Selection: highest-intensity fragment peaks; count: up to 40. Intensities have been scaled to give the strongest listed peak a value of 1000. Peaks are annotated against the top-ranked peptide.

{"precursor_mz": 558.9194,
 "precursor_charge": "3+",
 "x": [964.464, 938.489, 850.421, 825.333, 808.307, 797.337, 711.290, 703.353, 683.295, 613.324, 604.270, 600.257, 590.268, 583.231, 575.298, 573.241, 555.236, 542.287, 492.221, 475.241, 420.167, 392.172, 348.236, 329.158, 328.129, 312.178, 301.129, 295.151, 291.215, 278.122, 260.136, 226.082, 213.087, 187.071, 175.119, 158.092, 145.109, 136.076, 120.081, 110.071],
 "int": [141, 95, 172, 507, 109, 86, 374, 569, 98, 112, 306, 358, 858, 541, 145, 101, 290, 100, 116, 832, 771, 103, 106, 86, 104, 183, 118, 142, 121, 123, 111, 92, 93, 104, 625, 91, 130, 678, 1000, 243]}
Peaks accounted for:
* 175.119 = y1 +R
* 312.178 = y2 +H
* 475.241 = y3 +Y
* 590.268 = y4 +D
* 703.353 = y5 +L
* 850.421 = y6 +F
* 964.464 = y7 +N
* 260.136 = b1 +[iTRAQ4plex]-N[Deamidated]
* 420.167 = b2 +C[Carbamidomethyl]
* 583.231 = b3 +Y
* 711.290 = b4 +Q
* 825.333 = b5 +N
* 158.092 = y1-NH3
* 295.151 = y2-NH3
* 573.241 = y4-NH3
* 808.307 = b5-NH3
* 392.172 = a2
* 555.236 = a3
* 683.295 = a4
* 797.337 = a5
* 301.129 = internal YH
* 110.071 = immonium H
* 120.081 = immonium F
* 136.076 = immonium Y
* 145.109 = cleaved tag
Best candidate: [iTRAQ4plex]-N[Deamidated]C[Carbamidomethyl]YQNFLDYHR
Certainty: almost certain
Other possibilities: -
Chemical formula: C71[13C]3H103N20[15N]O22S
Calculated mass: 1673.7378 Da
Precursor mass error: -0.9 ppm
Share of listed intensity explained: 81%
Bond coverage: 10 of 10
Taxon: Mus musculus
Stretches of unproven order: none

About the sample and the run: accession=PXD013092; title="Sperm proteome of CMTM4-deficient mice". Source species: Mus musculus. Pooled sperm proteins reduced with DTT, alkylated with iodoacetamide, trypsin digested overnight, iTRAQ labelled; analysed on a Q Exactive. Conditions of this sample: material: sperm; itraq mix: Cmtm4 knockout and wild type. Protease for the digest: trypsin. Measured on Q Exactive.